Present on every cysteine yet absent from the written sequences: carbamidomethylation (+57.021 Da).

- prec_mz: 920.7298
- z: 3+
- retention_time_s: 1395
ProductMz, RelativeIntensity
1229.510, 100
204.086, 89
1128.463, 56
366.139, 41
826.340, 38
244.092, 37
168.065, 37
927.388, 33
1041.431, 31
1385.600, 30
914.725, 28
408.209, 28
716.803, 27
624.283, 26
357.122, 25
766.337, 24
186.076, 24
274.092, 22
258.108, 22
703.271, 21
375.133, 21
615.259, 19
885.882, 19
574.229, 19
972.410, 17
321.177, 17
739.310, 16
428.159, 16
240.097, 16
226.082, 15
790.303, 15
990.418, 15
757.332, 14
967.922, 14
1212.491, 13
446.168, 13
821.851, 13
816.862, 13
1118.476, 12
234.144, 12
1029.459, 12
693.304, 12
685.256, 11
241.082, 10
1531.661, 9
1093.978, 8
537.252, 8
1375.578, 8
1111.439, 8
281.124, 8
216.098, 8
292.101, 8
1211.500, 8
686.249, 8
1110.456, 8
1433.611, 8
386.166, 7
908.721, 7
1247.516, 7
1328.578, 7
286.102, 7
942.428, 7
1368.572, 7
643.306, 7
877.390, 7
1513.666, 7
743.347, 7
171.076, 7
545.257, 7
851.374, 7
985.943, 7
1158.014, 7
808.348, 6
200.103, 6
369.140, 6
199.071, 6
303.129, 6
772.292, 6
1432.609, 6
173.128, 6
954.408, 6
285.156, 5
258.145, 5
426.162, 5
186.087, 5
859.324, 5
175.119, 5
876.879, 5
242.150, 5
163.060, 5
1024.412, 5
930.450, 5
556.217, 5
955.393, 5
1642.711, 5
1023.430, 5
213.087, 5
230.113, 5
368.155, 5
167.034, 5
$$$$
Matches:
  ENMAQESSIQEQGVTSNTSDSESSSK	99%
Modified residues: none | Formula: C106H174N32O52S | Precursor mass error: +0.0 ppm | Share of listed intensity explained: 70% | Cleavages seen: 23 of 25 | Order not fixed by the main ion series: E1-N2, S25-K26
Marked peaks: 1229.510 (y12), 1128.463 (y11), 826.340 (y8), 244.092 (b2), 927.388 (y9), 1041.431 (y10), 1385.600 (y14), 914.725 (precursor-18^3+), 408.209 (y4), 624.283 (y6), 357.122 (b3-18), 258.108 (internal QE), 703.271 (b6), 375.133 (b3), 615.259 (y12^2+), 885.882 (y17^2+), 574.229 (b5), 972.410 (b9-18), 321.177 (y3), 739.310 (y7), 428.159 (b4-18), 240.097 (internal QE-18), 226.082 (b2-18), 790.303 (b7), 990.418 (b9), 757.332 (y15^2+), 1212.491 (y12-17), 446.168 (b4), 821.851 (y16^2+), 1118.476 (b10), 234.144 (y2), 1029.459 (y20^2+), 693.304 (y14^2+), 685.256 (b6-18), 1531.661 (b14), 1093.978 (y21^2+), 537.252 (y5), 1375.578 (b12), 1111.439 (y11-17), 216.098 (a2), 1211.500 (y12-18), 686.249 (b6-17), 1110.456 (y11-18), 1433.611 (b13 iso1), 386.166 (internal QEQ), 1247.516 (b11), 1328.578 (y13), 942.428 (y18^2+), 1368.572 (y14-17), 1513.666 (y15), 985.943 (y19^2+), 1158.014 (y22^2+), 200.103 (internal AQ), 303.129 (internal TSN), 772.292 (b7-18), 1432.609 (b13), 285.156 (internal QGV), 258.145 (internal GVT), 186.087 (internal QG), 859.324 (b8-18), 876.879 (y17-18^2+), 242.150 (internal IQ), 1024.412 (y10-17), 556.217 (b5-18), 1642.711 (y16), 1023.430 (y10-18), 230.113 (internal QE-28), 368.155 (internal QEQ-18)

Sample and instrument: Digested with trypsin. The peptide ions were fragmented by HCD.